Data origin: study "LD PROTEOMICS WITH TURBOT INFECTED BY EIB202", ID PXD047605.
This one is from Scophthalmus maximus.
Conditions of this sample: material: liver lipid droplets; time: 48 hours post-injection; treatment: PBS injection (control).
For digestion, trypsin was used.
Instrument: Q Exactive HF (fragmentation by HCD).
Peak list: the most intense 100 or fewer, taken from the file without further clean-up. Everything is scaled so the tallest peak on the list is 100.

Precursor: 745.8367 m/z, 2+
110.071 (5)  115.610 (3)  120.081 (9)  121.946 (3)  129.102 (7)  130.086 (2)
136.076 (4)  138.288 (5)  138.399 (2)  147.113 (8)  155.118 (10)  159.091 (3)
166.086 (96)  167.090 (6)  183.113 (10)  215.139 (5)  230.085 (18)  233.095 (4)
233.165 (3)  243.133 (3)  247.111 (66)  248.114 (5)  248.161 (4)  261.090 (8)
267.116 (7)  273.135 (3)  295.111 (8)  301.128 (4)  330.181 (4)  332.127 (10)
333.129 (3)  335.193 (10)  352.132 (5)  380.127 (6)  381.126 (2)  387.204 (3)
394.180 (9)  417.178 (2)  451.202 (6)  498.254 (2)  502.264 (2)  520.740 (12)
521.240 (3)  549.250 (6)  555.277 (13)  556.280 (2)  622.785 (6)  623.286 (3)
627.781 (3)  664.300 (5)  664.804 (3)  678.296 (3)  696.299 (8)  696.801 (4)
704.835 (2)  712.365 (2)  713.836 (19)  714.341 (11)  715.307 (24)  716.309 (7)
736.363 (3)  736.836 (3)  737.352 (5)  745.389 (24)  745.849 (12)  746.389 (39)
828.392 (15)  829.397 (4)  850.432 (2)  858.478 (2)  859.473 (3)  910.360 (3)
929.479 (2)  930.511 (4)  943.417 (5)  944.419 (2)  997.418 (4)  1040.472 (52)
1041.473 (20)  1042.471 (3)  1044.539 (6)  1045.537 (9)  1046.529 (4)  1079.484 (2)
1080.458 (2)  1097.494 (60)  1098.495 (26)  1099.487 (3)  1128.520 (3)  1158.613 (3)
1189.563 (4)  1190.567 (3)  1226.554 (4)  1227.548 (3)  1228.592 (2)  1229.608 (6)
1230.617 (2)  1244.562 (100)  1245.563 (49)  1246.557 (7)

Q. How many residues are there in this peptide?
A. Residue count: 13.

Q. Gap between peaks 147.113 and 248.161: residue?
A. Observed 101.048, residue mass 101.048, matched to threonine (T).

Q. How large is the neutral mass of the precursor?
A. Evaluating 2 × (m/z − 1.00728) gives 1489.659 Da.

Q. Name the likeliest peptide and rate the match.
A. VM(ox)FGPDIC(cam)GYSTK
ID confidence: very strong

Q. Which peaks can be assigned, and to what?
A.
147.113  y1
248.161  y2
335.193  y3
498.254  y4
555.277  y5
715.307  y6
828.392  y7
943.417  y8
1040.472  y9
520.740  y9(2+)
1097.494  y10
549.250  y10(2+)
1244.562  y11
622.785  y11(2+)
696.299  y12(2+)
247.111  b2
394.180  b3
451.202  b4
129.102  y1-18
130.086  y1-17
1079.484  y10-18
1080.458  y10-17
1226.554  y11-18
664.300  y12-64(2+)
183.113  b2-64
330.181  b3-64
387.204  b4-64
712.365  b7-64
713.836  prec-64(2+)
736.836  prec-18(2+)
267.116  int. M(ox)F-28
295.111  int. M(ox)F
352.132  int. M(ox)FG
417.178  int. FGPD
120.081  immonium F
136.076  immonium Y
248.114  b2 iso1
521.240  y9(2+) iso1
556.280  y5 iso1
623.286  y11(2+) iso1
664.804  y12-64(2+) iso1
696.801  y12(2+) iso1
714.341  prec-64(2+) iso1
716.309  y6 iso1
829.397  y7 iso1
944.419  y8 iso1
1041.473  y9 iso1
1042.471  y9 iso2
1098.495  y10 iso1
1227.548  y11-18 iso1
1245.563  y11 iso1
1246.557  y11 iso2

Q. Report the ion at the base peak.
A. The peak at m/z 1244.562 belongs to y11, i.e. the last 11 residues (FGPDICGYSTK), charge 1+.

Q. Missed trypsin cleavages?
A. Zero missed sites.

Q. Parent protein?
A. Calreticulin (calr3b, A0A8D3C1W1), residues 133 to 145 (other genes whose proteins hold it: 1).